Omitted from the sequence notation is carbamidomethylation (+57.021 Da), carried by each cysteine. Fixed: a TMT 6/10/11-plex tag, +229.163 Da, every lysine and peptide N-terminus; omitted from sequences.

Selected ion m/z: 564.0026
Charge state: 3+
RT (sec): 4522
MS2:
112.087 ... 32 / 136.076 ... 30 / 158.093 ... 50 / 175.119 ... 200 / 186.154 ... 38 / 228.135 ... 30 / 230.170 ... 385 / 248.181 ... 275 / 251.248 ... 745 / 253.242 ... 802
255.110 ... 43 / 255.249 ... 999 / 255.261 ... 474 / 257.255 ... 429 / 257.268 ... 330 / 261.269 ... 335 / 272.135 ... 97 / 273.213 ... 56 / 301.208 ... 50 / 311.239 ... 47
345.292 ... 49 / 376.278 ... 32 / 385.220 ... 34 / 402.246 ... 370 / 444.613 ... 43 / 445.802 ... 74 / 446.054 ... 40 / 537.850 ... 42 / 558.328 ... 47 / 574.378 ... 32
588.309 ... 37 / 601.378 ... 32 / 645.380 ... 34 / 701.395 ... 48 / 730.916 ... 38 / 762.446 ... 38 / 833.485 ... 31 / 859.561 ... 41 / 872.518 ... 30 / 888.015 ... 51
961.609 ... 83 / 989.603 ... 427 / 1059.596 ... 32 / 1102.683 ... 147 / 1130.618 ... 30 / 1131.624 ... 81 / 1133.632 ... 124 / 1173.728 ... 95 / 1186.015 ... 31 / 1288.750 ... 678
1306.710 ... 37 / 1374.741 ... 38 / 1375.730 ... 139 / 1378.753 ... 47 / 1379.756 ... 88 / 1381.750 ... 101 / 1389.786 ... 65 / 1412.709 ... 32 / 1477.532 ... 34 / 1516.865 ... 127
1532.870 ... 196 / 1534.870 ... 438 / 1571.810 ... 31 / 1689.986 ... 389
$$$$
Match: ATKTEIADLNR (prob. 0.99)
Matched intensity: 33%
Bond coverage: 6 of 10
Source protein: Keratin 8 (A0A3Q2DAH1)
Organism: Cyprinodon variegatus
Observed mass: 1688.986 Da
Fragment ions: 112.09 (immonium R-17); 158.09 (y1-17); 175.12 (y1); 230.17 (cleaved tag); 272.14 (y2-17); 273.21 (a1); 301.21 (b1); 385.22 (y3-17); 402.25 (y3); 558.33 (prec-17(3+)); 588.31 (y5); 701.40 (y6); 961.61 (a5); 989.60 (b5); 1102.68 (b6); 1173.73 (b7); 1288.75 (b8); 1389.79 (y10); 1689.99 (prec)

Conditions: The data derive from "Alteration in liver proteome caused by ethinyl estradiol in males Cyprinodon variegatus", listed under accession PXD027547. Origin (species): Cyprinodon variegatus. Experimental condition: run type: fraction series; material: liver; sex: male; TMT mix: 5 ethinyl estradiol 100 ng/L pools and 5 solvent control (DMSO) pools; time: 7 days exposure. Cleavage enzyme: trypsin. Mass spectrometer: LTQ Orbitrap Elite.